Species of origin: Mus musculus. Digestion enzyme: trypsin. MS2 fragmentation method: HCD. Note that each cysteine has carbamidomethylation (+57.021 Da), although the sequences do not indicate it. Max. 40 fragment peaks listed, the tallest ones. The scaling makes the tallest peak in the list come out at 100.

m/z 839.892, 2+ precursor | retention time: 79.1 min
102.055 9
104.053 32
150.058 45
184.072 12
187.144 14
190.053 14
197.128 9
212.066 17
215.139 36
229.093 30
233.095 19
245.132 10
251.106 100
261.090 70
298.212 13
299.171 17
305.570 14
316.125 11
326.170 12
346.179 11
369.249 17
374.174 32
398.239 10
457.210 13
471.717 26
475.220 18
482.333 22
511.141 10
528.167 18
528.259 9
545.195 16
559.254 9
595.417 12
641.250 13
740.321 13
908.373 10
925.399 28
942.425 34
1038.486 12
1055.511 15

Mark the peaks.
102.06 (Imm-E), 104.05 (Imm-M), 150.06 (y1), 187.14 (int LT-28), 197.13 (int LT-18), 212.07 (b2-17), 215.14 (int LT), 229.09 (b2), 233.10 (y2-18), 245.13 (int IM), 251.11 (y2), 261.09 (int ME), 299.17 (int NAI), 316.13 (b3), 346.18 (y3-18), 374.17 (int IME), 398.24 (int IVNA), 475.22 (y4-18), 528.17 (b5-17), 545.20 (b5), 641.25 (b6-17), 740.32 (b7-17), 925.40 (b9-17), 942.43 (b9), 1038.49 (b10-17), 1055.51 (b10)

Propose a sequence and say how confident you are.
NNSNDIVNAIMELTM (prob. 0.99)

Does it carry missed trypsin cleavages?
The peptide contains none.

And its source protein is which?
Nascent polypeptide-associated complex subunit alpha (Naca, Q60817), residues 201 to 215.

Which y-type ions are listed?
y1 and y2.